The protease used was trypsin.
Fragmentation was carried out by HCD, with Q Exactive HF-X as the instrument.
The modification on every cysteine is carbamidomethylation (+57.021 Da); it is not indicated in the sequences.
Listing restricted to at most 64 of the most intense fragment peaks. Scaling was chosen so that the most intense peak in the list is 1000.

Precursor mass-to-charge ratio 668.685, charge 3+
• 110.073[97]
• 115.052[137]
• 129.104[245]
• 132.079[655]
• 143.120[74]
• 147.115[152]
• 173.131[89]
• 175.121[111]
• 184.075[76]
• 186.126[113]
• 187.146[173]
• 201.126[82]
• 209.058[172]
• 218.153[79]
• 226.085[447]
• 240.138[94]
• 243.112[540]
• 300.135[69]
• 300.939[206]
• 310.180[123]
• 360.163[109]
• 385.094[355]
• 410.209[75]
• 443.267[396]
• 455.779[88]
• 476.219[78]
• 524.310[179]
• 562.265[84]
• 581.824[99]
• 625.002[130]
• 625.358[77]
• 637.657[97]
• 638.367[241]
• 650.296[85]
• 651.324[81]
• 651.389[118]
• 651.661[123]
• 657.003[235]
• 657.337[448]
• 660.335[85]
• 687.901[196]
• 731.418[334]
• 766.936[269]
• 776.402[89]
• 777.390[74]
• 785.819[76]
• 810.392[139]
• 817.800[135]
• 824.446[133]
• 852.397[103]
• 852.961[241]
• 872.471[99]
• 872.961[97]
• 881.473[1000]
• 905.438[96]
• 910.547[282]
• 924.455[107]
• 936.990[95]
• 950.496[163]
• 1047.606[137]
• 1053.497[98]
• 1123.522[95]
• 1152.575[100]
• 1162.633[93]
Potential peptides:
  NQGGDASVIDHPEKLPQAK | 0.99
Modified residues: none | Monoisotopic mass: 2003.0072 Da | Matched intensity: 52% | Bond coverage: 13 of 18 | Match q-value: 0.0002 | From protein: Pyrimidine-nucleoside phosphorylase (RAK27_09365, A0AAW9JZE4) | Position in protein: 315-333 | Order taken from the database: N1-Q2, P12-L15, P16-Q17
What each peak is:
m/z 147.12: y1
m/z 218.15: y2
m/z 443.27: y4
m/z 910.55: y8
m/z 455.78: y8(2+)
m/z 1047.61: y9
m/z 524.31: y9(2+)
m/z 1162.63: y10
m/z 581.82: y10(2+)
m/z 638.37: y11(2+)
m/z 687.90: y12(2+)
m/z 731.42: y13(2+)
m/z 766.94: y14(2+)
m/z 824.45: y15(2+)
m/z 852.96: y16(2+)
m/z 881.47: y17(2+)
m/z 243.11: b2
m/z 300.14: b3
m/z 129.10: y1-18
m/z 201.13: y2-17
m/z 872.47: y17-18(2+)
m/z 872.96: y17-17(2+)
m/z 936.99: y18-17(2+)
m/z 226.09: b2-17
m/z 115.05: int GG
m/z 110.07: H immonium